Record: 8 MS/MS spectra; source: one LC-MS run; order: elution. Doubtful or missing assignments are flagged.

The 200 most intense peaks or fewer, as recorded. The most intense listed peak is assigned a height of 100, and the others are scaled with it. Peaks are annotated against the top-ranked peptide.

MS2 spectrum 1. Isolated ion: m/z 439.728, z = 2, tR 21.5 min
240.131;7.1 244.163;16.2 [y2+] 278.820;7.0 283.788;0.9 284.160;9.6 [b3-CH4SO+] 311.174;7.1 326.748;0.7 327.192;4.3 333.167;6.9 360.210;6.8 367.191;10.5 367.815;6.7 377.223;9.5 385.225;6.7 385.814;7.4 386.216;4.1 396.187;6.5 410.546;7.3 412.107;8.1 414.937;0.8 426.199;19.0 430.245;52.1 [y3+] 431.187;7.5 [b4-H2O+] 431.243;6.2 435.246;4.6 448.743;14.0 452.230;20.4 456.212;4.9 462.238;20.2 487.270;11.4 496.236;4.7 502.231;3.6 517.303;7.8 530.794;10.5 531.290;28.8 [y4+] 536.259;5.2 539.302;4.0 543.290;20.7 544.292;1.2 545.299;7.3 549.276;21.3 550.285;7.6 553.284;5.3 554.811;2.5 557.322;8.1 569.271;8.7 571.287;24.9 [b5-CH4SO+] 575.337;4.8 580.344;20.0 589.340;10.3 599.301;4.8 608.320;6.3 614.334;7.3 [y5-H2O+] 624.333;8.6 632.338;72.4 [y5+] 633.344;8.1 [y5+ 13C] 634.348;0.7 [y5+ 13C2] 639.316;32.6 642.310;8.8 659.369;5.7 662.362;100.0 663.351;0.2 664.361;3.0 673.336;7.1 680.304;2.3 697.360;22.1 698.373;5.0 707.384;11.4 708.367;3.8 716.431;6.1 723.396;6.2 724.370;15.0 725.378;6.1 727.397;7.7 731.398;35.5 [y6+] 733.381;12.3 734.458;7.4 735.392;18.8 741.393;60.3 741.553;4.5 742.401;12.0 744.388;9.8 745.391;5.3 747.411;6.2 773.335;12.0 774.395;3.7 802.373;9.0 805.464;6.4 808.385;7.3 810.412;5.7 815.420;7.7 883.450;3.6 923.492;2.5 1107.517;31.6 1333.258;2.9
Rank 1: M(ox)VTTWPK, probability 85%
Monoisotopic mass: 877.4368 Da

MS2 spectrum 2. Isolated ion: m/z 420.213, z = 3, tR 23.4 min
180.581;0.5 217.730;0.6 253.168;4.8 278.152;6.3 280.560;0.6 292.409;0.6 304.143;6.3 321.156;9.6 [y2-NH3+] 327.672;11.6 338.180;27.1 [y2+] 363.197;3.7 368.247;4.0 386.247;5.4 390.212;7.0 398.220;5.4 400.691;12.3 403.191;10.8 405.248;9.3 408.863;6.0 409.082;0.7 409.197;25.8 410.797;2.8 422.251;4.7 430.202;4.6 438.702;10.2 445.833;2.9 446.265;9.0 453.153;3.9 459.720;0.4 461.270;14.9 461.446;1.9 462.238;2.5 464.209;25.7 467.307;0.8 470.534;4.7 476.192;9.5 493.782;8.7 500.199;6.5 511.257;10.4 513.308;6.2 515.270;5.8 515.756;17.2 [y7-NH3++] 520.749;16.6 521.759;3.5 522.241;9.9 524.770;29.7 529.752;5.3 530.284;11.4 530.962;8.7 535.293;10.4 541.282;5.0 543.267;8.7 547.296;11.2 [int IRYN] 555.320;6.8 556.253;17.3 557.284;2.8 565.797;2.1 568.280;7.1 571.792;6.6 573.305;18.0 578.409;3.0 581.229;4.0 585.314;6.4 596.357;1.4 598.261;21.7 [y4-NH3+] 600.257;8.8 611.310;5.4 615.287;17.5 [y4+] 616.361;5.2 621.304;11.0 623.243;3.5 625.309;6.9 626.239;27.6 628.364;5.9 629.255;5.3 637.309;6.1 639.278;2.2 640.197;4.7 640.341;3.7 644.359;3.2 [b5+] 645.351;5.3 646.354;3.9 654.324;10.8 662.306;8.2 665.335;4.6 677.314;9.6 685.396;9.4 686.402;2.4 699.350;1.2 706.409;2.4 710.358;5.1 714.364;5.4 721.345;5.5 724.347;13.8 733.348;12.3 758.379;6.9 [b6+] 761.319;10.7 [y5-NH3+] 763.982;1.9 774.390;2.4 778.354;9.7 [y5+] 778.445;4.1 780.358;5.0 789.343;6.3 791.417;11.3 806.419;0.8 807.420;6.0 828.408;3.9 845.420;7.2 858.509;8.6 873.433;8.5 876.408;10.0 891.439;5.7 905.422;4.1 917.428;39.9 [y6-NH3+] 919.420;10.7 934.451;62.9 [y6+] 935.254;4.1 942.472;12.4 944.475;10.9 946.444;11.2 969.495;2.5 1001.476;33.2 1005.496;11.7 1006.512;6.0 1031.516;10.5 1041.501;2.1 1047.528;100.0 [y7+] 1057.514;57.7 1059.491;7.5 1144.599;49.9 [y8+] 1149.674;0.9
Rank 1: NPIRYNYYR, probability 85%
Monoisotopic mass: 1257.6255 Da

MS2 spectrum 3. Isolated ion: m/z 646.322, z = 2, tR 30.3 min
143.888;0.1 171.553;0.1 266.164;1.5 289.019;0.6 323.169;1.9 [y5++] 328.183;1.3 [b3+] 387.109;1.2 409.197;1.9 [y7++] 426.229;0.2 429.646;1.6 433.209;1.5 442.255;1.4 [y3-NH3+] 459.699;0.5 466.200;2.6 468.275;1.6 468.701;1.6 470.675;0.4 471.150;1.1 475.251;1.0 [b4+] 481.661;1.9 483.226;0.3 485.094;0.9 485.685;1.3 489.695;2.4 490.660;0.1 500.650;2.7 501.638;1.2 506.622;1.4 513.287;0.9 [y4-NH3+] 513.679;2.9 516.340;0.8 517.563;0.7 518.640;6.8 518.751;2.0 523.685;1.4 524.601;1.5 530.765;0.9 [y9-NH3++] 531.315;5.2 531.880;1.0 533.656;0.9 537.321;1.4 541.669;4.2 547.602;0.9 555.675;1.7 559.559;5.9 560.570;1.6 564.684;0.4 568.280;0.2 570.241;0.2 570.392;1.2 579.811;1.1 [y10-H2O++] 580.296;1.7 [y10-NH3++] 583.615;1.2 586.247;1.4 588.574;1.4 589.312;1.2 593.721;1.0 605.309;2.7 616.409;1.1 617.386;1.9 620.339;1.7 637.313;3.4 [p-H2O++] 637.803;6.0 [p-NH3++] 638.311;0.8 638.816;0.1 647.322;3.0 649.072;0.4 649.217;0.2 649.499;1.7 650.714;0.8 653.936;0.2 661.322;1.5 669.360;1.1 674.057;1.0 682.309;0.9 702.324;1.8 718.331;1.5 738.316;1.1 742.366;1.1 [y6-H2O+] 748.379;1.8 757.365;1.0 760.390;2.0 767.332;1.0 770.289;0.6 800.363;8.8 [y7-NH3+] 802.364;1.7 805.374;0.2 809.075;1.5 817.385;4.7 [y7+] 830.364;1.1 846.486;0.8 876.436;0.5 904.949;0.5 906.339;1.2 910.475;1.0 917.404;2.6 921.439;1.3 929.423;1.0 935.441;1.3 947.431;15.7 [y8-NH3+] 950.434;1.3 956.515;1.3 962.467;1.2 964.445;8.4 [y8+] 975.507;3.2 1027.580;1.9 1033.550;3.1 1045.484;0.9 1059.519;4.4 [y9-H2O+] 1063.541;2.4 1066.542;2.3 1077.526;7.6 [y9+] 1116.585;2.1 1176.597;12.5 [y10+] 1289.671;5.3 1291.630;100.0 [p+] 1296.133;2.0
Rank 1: DVLFGDDARQR, probability 65%

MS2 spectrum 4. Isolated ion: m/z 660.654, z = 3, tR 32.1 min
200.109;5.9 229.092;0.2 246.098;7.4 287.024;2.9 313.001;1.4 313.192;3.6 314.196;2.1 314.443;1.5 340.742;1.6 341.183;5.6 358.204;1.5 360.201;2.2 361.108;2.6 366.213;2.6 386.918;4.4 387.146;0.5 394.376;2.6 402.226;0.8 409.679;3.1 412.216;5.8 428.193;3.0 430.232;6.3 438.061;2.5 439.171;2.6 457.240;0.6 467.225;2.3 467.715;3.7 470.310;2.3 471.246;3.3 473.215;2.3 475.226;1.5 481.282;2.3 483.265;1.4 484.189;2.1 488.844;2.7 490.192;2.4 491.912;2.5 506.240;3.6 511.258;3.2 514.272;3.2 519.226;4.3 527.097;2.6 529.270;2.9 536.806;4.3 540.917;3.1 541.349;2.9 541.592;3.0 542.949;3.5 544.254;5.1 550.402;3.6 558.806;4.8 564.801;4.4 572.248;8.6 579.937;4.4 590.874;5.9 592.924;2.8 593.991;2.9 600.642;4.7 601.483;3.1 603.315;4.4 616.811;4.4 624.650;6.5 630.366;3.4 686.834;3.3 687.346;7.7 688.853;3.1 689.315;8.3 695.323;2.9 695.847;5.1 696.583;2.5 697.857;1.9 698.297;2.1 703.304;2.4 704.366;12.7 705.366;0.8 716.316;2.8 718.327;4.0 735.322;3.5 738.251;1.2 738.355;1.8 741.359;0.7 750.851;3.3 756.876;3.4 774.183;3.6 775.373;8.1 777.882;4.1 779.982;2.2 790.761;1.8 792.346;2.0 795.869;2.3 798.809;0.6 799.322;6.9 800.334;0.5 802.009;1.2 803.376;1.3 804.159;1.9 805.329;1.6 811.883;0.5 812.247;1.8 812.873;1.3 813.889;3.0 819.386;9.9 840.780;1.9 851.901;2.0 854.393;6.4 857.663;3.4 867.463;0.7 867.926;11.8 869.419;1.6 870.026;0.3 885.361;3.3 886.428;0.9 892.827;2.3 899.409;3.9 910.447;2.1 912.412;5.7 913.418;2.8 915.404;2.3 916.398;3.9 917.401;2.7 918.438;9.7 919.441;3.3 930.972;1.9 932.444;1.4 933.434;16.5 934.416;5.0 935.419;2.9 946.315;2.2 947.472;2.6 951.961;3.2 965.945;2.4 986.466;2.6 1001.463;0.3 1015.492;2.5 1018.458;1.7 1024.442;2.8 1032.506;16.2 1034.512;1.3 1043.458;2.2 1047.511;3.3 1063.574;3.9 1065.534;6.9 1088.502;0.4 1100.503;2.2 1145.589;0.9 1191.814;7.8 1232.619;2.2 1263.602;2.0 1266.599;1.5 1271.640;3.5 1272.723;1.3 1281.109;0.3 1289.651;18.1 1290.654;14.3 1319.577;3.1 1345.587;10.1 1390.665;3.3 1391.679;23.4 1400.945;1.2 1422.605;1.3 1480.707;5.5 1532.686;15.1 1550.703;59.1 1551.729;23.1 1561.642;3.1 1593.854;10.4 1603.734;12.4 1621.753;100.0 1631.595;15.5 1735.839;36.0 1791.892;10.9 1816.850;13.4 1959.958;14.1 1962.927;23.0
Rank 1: none found

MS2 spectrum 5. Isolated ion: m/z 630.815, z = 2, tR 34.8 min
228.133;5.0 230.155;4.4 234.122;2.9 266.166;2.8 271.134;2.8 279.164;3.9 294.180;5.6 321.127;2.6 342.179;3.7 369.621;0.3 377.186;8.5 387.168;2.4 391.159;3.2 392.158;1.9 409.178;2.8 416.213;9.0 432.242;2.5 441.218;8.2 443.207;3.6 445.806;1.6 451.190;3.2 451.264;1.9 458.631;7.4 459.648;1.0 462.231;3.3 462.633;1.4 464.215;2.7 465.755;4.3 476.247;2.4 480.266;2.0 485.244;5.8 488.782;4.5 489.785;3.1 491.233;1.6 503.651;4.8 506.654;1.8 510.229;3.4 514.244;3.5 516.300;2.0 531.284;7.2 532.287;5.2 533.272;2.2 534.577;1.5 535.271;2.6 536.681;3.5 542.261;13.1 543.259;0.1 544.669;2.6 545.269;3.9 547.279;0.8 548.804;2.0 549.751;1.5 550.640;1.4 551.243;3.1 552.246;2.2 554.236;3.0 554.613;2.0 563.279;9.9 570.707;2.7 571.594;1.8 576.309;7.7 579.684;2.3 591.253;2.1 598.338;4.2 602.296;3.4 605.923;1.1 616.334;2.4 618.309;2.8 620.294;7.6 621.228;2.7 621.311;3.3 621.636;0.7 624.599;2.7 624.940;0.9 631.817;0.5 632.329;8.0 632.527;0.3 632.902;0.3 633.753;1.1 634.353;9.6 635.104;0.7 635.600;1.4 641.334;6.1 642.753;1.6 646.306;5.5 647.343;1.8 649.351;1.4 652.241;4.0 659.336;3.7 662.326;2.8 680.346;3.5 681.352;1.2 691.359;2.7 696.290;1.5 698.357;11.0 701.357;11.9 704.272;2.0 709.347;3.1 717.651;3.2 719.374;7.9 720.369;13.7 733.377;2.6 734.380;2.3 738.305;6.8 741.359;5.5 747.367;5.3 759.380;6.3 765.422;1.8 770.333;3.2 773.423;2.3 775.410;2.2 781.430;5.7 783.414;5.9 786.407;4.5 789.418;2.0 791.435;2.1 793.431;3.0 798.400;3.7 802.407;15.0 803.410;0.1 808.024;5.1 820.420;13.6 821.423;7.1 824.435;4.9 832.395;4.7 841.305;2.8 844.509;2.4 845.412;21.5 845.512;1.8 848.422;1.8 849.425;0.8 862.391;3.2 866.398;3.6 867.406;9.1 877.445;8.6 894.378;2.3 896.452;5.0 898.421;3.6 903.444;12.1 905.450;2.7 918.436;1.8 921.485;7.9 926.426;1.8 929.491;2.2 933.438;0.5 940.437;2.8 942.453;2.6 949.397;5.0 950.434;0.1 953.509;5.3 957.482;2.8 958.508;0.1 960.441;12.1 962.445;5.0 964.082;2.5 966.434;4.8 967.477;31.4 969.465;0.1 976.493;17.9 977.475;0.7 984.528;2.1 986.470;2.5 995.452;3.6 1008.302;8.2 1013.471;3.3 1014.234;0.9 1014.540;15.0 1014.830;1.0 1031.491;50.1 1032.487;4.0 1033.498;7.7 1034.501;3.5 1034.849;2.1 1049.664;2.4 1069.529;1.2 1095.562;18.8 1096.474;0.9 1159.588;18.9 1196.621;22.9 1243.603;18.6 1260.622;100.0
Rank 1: unassigned

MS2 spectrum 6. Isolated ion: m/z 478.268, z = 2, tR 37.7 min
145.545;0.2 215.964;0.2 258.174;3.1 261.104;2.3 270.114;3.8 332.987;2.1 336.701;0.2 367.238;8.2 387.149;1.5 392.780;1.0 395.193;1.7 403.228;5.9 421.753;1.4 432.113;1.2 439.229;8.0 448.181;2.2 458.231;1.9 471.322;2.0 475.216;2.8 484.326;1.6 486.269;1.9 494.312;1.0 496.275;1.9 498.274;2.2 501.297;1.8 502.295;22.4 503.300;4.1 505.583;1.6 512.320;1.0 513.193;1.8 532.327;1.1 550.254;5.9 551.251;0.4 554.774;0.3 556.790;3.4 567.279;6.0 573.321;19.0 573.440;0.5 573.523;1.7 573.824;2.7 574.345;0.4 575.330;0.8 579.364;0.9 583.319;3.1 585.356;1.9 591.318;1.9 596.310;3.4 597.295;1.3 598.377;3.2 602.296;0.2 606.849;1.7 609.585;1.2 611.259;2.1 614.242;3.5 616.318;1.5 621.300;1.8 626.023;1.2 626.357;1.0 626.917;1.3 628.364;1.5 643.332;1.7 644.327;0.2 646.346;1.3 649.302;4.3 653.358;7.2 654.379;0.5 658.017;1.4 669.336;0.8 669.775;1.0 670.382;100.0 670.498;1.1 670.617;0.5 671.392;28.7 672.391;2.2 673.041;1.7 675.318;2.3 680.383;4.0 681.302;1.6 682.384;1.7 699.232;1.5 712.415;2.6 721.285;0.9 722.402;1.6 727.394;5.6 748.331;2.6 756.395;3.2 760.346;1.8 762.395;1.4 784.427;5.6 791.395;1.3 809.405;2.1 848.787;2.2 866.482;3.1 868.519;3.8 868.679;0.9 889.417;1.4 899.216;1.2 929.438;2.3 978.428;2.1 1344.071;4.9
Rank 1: no peptide assigned

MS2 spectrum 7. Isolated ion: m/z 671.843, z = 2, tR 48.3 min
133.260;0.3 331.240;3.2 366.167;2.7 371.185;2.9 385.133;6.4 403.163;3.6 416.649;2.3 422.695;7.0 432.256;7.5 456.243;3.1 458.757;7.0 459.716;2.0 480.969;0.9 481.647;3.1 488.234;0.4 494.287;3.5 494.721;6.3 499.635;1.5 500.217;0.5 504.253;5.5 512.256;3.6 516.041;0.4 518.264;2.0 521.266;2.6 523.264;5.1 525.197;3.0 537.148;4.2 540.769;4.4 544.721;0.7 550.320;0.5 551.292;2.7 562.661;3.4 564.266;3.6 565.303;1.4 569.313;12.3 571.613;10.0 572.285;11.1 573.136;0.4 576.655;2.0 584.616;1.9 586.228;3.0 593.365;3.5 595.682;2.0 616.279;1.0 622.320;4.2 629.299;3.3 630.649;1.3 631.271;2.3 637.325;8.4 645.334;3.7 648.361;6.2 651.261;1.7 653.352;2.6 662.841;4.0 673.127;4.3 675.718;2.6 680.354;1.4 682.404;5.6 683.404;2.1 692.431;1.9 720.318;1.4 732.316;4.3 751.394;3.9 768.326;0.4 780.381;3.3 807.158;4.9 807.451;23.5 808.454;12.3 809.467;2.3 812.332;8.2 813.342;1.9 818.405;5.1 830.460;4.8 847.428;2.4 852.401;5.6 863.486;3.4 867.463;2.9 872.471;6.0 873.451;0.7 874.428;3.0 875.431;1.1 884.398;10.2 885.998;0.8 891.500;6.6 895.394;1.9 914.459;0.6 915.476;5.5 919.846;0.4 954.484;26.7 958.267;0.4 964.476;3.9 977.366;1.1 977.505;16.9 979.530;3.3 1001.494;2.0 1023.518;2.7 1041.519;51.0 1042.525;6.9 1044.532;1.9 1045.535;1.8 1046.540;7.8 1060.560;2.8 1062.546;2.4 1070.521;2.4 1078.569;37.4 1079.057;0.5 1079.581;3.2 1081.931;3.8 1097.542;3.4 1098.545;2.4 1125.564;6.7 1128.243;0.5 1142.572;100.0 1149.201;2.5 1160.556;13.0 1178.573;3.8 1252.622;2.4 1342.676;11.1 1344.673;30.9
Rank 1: unassigned

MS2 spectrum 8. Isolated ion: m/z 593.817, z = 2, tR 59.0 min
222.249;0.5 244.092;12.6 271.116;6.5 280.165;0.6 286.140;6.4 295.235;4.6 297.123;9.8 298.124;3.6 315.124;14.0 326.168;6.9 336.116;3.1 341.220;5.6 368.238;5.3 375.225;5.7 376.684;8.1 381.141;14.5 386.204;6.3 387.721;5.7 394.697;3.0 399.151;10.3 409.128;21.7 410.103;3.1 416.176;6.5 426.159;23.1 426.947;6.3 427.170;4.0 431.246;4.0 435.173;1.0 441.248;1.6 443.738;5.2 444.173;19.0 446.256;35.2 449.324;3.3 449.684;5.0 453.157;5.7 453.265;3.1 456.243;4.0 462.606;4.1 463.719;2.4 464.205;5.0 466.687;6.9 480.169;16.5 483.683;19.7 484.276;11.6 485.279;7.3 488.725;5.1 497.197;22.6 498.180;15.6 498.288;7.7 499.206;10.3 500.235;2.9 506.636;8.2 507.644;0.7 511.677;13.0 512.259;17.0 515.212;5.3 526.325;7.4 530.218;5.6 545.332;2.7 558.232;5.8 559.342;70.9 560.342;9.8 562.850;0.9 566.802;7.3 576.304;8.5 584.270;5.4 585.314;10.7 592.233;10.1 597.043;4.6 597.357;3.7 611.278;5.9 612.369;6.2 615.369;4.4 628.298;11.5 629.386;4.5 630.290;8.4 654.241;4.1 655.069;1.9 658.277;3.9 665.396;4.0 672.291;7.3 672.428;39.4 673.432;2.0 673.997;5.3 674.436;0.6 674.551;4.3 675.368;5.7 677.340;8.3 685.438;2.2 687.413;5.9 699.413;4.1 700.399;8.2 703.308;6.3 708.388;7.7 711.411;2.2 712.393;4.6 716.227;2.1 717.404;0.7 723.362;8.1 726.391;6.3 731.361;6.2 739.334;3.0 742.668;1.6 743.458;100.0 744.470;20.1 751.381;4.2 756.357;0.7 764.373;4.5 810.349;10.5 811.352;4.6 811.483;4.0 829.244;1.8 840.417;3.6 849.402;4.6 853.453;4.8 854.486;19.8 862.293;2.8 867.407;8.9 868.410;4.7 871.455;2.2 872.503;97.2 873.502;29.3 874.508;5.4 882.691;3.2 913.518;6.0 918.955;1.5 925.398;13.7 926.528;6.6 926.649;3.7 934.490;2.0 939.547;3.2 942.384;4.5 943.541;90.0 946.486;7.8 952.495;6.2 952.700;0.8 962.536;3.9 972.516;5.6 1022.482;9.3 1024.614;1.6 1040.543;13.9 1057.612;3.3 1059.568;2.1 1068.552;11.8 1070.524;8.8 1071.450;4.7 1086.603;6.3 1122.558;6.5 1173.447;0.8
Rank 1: no reliable match

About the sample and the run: Digested with trypsin. MS instrument: timsTOF Pro.